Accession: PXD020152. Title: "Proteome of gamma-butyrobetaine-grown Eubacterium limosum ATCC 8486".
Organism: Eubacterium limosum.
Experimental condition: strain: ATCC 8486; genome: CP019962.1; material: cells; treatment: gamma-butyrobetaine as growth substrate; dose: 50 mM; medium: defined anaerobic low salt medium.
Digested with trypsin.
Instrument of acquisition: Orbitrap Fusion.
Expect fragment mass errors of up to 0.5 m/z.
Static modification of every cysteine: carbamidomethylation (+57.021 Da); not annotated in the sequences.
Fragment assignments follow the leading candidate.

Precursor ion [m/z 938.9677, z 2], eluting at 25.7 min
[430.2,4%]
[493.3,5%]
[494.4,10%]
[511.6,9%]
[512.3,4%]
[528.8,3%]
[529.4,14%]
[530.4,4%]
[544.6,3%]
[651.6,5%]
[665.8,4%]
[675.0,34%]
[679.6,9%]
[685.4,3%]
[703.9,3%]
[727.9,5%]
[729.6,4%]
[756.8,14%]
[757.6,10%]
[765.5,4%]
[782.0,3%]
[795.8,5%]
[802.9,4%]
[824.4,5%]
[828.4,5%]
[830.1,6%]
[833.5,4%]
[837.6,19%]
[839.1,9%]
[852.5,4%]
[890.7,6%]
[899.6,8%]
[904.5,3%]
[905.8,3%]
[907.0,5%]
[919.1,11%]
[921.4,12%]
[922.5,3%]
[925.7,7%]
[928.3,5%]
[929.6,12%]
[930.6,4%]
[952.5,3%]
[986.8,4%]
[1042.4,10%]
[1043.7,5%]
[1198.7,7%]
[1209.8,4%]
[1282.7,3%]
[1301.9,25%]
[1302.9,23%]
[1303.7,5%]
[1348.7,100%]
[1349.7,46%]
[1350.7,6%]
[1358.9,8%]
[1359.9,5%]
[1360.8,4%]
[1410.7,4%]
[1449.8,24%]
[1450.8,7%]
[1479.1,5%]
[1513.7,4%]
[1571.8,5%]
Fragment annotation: 679.6 y6, 952.5 y9 +TGD, 1348.7 y13, 675.0 y13++, 1449.8 y14 +T, 782.0 y15++ +I, 839.1 y16++ +N, 529.4 b5, 824.4 b8 +PPT, 925.7 b9 +T, 1198.7 b12 +TGD, 833.5 y8-H2O, 512.3 b5-NH3, 530.4 b5 isotope, 1349.7 y13 isotope, 1450.8 y14 isotope
Peptide call: TVNITPPTTTGDPQSGYK
P(correct): 90%
PTMs: none | Formula: C81H129N21O30 | Monoisotopic mass: 1875.9214 Da | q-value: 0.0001 | Measured neutral mass: 1875.921 Da